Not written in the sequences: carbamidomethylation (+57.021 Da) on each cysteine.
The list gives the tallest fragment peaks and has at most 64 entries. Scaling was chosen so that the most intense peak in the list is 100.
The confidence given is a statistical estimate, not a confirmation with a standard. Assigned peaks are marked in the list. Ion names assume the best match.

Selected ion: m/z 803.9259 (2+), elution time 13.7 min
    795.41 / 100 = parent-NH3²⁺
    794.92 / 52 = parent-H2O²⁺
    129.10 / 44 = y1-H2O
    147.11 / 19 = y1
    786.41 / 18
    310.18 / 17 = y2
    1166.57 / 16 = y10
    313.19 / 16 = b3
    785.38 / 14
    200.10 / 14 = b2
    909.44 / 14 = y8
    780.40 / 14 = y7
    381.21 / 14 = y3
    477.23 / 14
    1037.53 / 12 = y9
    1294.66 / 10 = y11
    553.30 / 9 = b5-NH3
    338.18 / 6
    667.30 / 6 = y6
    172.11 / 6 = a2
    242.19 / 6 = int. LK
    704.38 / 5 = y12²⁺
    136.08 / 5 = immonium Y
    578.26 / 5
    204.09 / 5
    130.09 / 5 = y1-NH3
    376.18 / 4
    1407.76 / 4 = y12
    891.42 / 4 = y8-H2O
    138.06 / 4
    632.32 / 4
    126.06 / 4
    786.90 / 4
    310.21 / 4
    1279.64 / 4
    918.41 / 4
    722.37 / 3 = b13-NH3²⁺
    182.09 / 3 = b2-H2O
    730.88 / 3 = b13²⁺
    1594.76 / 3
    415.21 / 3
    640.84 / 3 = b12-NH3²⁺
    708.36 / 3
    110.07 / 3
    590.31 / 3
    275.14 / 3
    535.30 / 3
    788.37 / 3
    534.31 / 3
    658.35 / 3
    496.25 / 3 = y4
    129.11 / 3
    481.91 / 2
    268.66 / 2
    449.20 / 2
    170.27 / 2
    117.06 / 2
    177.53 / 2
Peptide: QALKEKELGNDAYK
Certainty: 99%
Alternative assignments: none
Chemical formula: C70H115N19O24
Theoretical neutral mass: 1605.8362 Da
Error: +0.6 ppm
Share of listed intensity explained: 74%
Cleavages seen: 11 of 13
From protein: Stress-induced-phosphoprotein 1 (STIP1, P31948)
Protein's organism: Homo sapiens
Measured neutral mass: 1605.837 Da
Residues whose order the peaks leave open: Q1-A2, G9-N10

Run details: The sample analysed here came from Homo sapiens. The sample: material: ejaculated spermatozoa. enzyme=trypsin. Peptides were fragmented with HCD.